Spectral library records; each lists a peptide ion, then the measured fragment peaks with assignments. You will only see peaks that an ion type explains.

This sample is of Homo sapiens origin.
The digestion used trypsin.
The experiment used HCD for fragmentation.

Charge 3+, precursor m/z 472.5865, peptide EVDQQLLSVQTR
-----
    101.071:0.182 [imm. Q]
    102.055:0.126 [a_1]
    158.092:0.076 [y_1-17]
    159.112:0.134 [internal SV-28]
    175.119:0.238 [y_1]
    187.107:0.086 [internal SV]
    201.123:0.201 [a_2]
    211.106:0.104 [b_2-18]
    229.118:0.069 [b_2]
    244.092:0.284 [internal DQ]
    257.123:0.070 [internal QQ]
    259.140:0.074 [y_2-17]
    276.165:0.103 [y_2]
    326.133:0.137 [b_3-18]
    343.160:0.082 [internal VDQ]
    372.149:0.145 [internal DQQ]
    387.197:0.066 [y_3-17]
    404.224:0.287 [y_3]
    454.189:0.102 [b_4-18]
    503.293:0.159 [y_4]
    582.250:0.137 [b_5-18]
    590.324:1.000 [y_5]
    600.257:0.121 [b_5]
    703.408:0.432 [y_6]
    816.488:0.057 [y_7]
-----
How sure: very strong

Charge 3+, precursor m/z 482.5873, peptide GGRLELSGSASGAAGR
-----
    145.061:0.089 [internal SG]
    175.119:0.123 [y_1]
    253.141:0.088 [b_3-18]
    286.151:0.054 [y_3-17]
    303.177:0.193 [y_3]
    374.215:0.251 [y_4]
    420.220:0.050 [b_9-18(2+)]
    431.236:0.747 [y_5]
    513.278:0.217 [b_5]
    518.269:1.000 [y_6]
    589.304:0.278 [y_7]
    626.361:0.111 [b_6]
    676.335:0.077 [y_8]
    695.381:0.087 [b_7-18]
    713.392:0.073 [b_7]
    770.415:0.251 [b_8]
    839.435:0.125 [b_9-18]
    928.485:0.091 [b_10]
-----
How sure: very strong